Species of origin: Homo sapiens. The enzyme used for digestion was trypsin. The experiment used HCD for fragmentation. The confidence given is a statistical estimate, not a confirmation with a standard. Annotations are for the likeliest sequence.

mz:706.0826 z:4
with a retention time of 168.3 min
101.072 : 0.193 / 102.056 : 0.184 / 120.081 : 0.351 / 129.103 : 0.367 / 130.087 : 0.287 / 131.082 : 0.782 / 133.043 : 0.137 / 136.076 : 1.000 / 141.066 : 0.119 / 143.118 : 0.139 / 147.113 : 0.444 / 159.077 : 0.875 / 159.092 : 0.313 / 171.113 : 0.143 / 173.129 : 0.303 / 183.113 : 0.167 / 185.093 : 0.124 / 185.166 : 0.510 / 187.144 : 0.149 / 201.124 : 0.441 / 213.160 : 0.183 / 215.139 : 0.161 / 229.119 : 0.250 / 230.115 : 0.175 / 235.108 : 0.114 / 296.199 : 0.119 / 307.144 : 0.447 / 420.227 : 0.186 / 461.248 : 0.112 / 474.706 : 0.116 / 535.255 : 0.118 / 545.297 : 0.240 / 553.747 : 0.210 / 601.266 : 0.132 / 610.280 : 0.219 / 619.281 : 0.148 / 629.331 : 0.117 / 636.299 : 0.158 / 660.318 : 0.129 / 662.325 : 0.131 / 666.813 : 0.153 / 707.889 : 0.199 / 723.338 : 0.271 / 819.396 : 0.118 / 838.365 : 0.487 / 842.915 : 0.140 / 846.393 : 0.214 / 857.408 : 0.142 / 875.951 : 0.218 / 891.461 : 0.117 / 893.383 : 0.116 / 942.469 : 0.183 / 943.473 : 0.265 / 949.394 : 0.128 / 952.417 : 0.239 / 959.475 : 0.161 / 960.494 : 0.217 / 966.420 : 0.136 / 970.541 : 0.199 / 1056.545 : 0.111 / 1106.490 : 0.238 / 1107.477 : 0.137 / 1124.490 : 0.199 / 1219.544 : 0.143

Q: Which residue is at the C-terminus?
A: Lysine, written K.

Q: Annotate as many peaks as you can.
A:
101.072 → imm(Q)
129.103 → y1-H2O
130.087 → y1-NH3
131.082 → a2
133.043 → imm(C(cam))
136.076 → imm(Y)
141.066 → b2-H2O
143.118 → internal IG-CO
147.113 → y1
159.077 → b2
171.113 → internal IG
173.129 → internal SL-CO
183.113 → internal SL-H2O
201.124 → internal SL
229.119 → internal DI
230.115 → b3
235.108 → internal YA
307.144 → y2
420.227 → y3
474.706 → y8-H2O²⁺
535.255 → y4
553.747 → y10-H2O²⁺
610.280 → b12-H2O²⁺
619.281 → b12²⁺
636.299 → y5
666.813 → b13-H2O²⁺
723.338 → y6
838.365 → y7
893.383 → b8
949.394 → y8-NH3
966.420 → y8
1106.490 → y10-H2O
1107.477 → y10-NH3
1124.490 → y10
1219.544 → b12-H2O

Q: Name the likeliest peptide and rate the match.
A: SAADDYNRIGSSLYALGTQDSTDIC[Carbamidomethyl]K
Conf.: 0.99

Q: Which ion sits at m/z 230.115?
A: The ion b3 accounts for m/z 230.115: the first 3 residues (SAA), charge 1+.

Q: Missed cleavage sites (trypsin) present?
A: Count: 1. Location: after R8.

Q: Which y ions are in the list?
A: y1, y2, y3, y4, y5, y6, y7, y8 and y10.